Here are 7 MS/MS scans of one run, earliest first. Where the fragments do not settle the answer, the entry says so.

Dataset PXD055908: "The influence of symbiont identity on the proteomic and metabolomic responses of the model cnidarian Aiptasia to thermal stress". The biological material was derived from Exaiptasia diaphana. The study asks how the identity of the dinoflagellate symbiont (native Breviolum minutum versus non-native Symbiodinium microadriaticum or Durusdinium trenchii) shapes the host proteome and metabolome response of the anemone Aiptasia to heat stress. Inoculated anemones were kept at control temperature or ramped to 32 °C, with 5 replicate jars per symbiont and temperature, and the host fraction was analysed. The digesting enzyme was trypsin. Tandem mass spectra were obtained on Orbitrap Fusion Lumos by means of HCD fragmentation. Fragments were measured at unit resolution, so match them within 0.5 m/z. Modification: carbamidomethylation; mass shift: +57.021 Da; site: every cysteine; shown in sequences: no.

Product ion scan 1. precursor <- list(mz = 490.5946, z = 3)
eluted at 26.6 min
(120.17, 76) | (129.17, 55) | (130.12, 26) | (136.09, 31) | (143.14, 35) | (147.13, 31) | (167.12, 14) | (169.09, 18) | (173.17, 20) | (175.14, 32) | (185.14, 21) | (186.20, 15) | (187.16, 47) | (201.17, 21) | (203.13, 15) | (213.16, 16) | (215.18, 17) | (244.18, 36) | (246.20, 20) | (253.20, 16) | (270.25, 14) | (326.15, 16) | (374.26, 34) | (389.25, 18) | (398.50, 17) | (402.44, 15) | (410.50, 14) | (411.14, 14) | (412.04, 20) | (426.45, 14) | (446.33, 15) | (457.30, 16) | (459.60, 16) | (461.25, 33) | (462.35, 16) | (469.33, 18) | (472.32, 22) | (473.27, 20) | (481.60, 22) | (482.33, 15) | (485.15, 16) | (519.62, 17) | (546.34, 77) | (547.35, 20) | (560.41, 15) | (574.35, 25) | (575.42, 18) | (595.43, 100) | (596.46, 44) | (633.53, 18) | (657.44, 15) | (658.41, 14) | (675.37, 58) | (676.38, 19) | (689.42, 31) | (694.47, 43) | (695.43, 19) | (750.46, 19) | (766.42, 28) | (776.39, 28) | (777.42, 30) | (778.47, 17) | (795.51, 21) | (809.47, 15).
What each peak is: 175.14 y1 | 246.20 y2 | 374.26 y3 | 546.34 y5 | 675.37 y6 | 776.39 y7 | 270.25 b2 | 595.43 b5 | 694.47 b6 | 795.51 b7 | 398.50 b7^2+ | 253.20 b2-NH3 | 547.35 y5 isotope | 596.46 b5 isotope | 676.38 y6 isotope | 695.43 b6 isotope
Sequences that fit:
  LRPLDVTEGDQAR, probability 98%
Intensity explained: 34%

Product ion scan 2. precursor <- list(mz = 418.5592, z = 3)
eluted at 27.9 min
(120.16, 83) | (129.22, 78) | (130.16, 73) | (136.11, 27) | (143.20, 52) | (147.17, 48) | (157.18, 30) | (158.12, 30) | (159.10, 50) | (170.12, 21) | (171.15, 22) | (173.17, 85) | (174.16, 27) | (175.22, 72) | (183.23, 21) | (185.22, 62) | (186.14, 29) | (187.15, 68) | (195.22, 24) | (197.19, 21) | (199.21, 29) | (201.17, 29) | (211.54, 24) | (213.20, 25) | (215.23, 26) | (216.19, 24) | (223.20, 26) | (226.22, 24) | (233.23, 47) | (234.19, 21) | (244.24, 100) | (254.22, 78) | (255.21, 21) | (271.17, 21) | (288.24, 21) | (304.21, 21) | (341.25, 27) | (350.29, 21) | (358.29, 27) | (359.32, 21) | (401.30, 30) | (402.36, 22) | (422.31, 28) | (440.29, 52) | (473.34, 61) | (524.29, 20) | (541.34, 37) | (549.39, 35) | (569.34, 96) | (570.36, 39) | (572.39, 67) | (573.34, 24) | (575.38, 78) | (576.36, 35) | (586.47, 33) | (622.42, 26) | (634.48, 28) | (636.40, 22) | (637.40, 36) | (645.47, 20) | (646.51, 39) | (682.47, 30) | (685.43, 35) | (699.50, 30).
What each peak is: 147.17 y1 | 244.24 y2 | 358.29 y3 | 473.34 y4 | 572.39 y5 | 685.43 y6 | 549.39 y9^2+ | 254.22 b2 | 440.29 b3 | 569.34 b4 | 682.47 b5 | 341.25 y3-NH3 | 422.31 b3-H2O | 129.22 a1 or y1-H2O | 226.22 a2 or y2-H2O | 159.10 immonium W | 570.36 b4 isotope | 573.34 y5 isotope
Sequences that fit:
  RPWELVDNPK, probability 99%
Intensity explained: 36%

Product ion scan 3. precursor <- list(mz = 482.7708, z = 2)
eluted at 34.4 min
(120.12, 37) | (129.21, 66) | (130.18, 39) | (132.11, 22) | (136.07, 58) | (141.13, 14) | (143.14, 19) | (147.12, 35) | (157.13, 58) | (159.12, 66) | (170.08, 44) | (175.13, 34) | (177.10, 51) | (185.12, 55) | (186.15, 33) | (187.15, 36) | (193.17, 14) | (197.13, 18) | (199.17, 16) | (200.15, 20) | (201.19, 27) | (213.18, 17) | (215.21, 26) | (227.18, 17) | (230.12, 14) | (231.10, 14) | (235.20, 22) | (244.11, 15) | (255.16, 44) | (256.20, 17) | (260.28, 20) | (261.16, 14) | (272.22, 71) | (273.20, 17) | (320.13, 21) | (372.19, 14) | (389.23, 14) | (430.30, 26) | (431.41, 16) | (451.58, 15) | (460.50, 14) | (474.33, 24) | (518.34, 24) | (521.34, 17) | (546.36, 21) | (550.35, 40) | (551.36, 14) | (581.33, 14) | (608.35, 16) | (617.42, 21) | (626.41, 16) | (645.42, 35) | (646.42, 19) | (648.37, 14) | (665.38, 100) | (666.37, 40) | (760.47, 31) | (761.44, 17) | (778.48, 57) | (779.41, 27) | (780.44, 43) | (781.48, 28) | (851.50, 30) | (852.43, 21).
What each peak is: 147.12 y1 | 260.28 y2 | 389.23 y3 | 518.34 y4 | 617.42 y5 | 780.44 y6 | 851.50 y7 | 185.12 b2 | 129.21 y1-H2O | 372.19 y3-NH3 | 157.13 a2 | 320.13 a3 | 136.07 immonium Y | 781.48 y6 isotope | 852.43 y7 isotope
Sequences that fit:
  LAYVEELK, probability 98%
Intensity explained: 27%

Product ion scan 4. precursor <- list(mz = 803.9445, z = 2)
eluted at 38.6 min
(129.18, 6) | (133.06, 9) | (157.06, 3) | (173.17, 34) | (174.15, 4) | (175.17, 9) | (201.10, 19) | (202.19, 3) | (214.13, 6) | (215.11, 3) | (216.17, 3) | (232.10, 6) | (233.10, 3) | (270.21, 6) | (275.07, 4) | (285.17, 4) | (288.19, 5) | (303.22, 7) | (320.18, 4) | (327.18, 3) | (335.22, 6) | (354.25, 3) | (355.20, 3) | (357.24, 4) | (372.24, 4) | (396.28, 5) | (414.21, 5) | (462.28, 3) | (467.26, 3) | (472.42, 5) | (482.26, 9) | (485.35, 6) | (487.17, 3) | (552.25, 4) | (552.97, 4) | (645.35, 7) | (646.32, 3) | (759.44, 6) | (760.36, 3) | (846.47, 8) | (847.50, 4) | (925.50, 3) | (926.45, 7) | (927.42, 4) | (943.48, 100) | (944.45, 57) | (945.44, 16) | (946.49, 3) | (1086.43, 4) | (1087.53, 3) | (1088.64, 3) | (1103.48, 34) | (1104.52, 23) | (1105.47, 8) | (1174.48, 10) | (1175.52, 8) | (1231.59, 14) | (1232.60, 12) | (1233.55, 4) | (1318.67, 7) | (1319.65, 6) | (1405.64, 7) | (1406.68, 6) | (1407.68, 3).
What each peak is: no assignments
Sequences that fit: unassigned

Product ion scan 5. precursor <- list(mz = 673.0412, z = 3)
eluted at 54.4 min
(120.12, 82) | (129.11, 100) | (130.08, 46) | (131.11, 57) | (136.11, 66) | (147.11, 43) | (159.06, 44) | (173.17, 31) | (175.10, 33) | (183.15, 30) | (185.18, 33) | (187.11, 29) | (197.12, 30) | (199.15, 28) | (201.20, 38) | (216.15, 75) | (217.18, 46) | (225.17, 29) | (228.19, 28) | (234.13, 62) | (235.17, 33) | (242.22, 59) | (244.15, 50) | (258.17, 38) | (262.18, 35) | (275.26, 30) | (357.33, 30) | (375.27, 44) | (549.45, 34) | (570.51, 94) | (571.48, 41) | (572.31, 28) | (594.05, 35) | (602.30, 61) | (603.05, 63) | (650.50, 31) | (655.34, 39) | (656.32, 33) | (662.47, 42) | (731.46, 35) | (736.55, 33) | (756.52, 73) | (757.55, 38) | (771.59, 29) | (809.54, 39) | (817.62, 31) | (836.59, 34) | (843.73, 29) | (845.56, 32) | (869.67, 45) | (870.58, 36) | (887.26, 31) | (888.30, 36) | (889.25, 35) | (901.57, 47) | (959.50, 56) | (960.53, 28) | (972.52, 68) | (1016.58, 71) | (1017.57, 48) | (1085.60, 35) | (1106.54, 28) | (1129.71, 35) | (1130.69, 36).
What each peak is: 147.11 y1 | 275.26 y2 | 570.51 y5 | 756.52 y6 | 869.67 y7 | 771.59 y14^2+ | 242.22 b2 | 225.17 b2-NH3 | 120.12 immonium F | 159.06 immonium W | 571.48 y5 isotope | 757.55 y6 isotope
Sequences that fit:
  LQSFAGTETNVIWPVVKK, probability 90%
Intensity explained: 22%

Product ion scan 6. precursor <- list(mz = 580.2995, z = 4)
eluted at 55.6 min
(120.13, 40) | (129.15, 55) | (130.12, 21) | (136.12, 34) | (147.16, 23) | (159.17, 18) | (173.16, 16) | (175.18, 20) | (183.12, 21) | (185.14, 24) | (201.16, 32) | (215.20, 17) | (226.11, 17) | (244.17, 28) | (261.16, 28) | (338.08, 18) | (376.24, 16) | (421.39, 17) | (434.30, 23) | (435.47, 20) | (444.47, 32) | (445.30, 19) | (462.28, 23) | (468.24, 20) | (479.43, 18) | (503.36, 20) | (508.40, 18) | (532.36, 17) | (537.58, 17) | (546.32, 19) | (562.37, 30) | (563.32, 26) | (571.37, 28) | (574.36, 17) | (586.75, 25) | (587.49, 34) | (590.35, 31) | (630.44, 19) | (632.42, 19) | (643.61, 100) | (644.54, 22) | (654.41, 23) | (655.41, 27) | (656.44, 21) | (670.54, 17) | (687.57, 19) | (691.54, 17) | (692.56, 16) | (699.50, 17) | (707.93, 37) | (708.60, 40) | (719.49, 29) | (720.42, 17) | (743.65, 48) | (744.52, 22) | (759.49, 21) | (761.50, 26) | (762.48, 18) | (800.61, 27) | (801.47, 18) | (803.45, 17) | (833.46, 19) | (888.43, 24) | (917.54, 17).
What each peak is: 147.16 y1 | 261.16 y2 | 503.36 y4 | 632.42 y5 | 761.50 y6 | 643.61 y11^2+ | 707.93 y12^2+ | 743.65 y13^2+ | 800.61 y14^2+ | 462.28 b4 | 590.35 b5 | 833.46 b7 | 129.15 y1-H2O | 244.17 y2-NH3 | 434.30 a4 | 120.13 immonium F
Sequences that fit:
  GRFTQENAELGRVVEELENK, probability 99%
Intensity explained: 35%

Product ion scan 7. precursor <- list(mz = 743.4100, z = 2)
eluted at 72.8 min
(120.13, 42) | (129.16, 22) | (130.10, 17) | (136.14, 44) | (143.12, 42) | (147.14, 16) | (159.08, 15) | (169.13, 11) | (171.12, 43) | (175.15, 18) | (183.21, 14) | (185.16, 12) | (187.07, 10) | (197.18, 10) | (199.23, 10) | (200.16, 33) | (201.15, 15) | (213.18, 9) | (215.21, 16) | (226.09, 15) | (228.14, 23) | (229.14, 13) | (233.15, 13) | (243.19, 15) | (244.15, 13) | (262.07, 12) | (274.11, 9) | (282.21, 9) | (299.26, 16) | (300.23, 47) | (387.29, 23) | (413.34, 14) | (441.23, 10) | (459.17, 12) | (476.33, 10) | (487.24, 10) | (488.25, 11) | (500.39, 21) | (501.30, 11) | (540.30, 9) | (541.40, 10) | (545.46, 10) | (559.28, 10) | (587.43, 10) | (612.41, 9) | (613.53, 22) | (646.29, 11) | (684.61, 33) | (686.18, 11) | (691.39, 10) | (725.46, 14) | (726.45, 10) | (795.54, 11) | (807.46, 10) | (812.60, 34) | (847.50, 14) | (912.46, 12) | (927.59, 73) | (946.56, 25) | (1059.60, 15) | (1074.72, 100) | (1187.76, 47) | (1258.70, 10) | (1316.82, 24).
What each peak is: 147.14 y1 | 476.33 y4 | 847.50 y7 | 946.56 y8 | 1059.60 y9 | 1187.76 y10 | 1258.70 y11 | 228.14 b2 | 299.26 b3 | 540.30 b5 | 129.16 y1-H2O | 282.21 b3-NH3 | 200.16 a2
Sequences that fit:
  NLAQIVEELETVK, probability 98%
Intensity explained: 20%